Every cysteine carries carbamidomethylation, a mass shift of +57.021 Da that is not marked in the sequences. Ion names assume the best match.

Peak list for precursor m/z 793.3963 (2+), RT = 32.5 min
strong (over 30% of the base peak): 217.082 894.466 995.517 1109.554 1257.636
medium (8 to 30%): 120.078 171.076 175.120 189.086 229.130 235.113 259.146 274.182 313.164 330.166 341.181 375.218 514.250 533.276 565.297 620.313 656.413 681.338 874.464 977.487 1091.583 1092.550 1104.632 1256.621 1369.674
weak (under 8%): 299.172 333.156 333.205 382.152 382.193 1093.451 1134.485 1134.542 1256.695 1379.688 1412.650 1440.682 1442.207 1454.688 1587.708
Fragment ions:
* 175.120 = y1
* 274.182 = y2
* 894.466 = y7
* 995.517 = y8
* 1109.554 = y9
* 1256.621 = y10
* 217.082 = b2
* 330.166 = b3
* 977.487 = y8-H2O
* 1092.550 = y9-NH3
* 620.313 = y10-NH3++
* 189.086 = a2
* 120.078 = Imm-F
Possible peptides: {"SELFNTTLDQYVR": "firm"}
Modified residues: none; Elemental formula: C70H108N18O24; Calculated monoisotopic mass: 1584.7784 Da; Precursor mass error: -0.2 ppm; Explained intensity: 57%; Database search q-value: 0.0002; Protein match: Trafficking protein particle complex subunit (LOC101489835, A0A1S2Z809); Residues: 154-166; Neutral mass: 1584.778 Da; Order not fixed by the main ion series: S1-E2, T7-Y11

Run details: The biological material was derived from Cicer arietinum. Sample conditions: material: seed; extract: TiO2 phosphopeptide enrichment. Proteolytic enzyme: trypsin. The data come from TripleTOF 6600.